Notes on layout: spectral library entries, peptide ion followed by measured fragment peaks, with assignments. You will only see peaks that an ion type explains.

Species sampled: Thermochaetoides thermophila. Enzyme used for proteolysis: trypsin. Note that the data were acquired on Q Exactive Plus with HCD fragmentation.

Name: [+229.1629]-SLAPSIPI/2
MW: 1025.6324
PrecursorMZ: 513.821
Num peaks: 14
229.154 100 y2+
230.169 2 intact tag
317.201 4 b1+
402.290 2 a2+
430.285 12 b2+
473.327 3 a3+
501.322 41 b3+
598.375 3 b4+
657.412 9 a5+
667.396 20 b5-H2O+
685.406 57 b5+
770.496 29 a6+
780.480 9 b6-H2O+
798.491 21 b6+
Conf.: very high